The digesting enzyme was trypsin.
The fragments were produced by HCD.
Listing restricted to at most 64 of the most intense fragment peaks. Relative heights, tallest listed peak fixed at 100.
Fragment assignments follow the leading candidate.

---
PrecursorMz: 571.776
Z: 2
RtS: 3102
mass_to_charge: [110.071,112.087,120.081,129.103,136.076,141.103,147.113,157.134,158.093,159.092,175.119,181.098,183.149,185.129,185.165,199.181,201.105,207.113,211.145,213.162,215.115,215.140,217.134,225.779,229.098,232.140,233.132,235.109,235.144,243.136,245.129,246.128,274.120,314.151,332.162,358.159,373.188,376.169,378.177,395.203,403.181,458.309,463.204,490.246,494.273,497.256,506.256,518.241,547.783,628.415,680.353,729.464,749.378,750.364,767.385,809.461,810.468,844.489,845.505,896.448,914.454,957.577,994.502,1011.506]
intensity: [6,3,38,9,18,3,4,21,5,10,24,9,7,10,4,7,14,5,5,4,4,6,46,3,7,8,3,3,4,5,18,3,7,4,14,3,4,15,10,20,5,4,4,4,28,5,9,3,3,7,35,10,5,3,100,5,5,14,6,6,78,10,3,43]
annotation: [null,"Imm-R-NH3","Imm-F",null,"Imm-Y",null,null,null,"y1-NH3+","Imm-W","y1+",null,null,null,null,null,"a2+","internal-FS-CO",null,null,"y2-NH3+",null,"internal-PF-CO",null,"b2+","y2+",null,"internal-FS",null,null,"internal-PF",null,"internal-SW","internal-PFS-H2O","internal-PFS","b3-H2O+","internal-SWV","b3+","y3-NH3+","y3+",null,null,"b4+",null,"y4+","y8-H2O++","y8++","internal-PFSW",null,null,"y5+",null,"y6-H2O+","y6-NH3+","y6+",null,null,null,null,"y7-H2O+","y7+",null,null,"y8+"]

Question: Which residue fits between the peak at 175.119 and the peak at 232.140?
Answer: The spacing comes out at 57.021. That corresponds to glycine (G), residue mass 57.021.

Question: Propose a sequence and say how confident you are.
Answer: MPFSWVYGR (99%)

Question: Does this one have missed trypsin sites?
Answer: Missed sites: 0.